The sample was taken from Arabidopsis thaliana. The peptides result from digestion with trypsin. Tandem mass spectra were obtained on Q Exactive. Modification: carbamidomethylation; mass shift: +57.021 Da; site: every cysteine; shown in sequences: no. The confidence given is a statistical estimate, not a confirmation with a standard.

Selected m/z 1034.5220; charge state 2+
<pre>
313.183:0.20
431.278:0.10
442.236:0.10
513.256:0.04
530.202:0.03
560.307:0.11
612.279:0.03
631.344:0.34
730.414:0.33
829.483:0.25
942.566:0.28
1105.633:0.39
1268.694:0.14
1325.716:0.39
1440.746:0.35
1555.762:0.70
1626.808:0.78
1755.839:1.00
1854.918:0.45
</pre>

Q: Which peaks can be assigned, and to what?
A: 560.307 (y5), 631.344 (y6), 730.414 (y7), 829.483 (y8), 942.566 (y9), 1105.633 (y10), 1268.694 (y11), 1325.716 (y12), 1440.746 (y13), 1555.762 (y14), 1626.808 (y15), 1755.839 (y16), 1854.918 (y17), 442.236 (b4)

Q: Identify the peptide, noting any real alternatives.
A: NVVEADDGYYLVVAENGLK [very strong, 99%]

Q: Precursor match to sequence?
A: Referenced to the computed m/z of 1034.5153, the error is +6.5 ppm.

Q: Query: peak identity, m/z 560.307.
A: The peak at m/z 560.307 belongs to y5, i.e. the last 5 residues (ENGLK), charge 1+.

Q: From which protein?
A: Rubisco accumulation factor 1.2, chloroplastic (RAF1.2, Q9SR19), residues 390 to 408 (not unique: other genes encoding it, 1).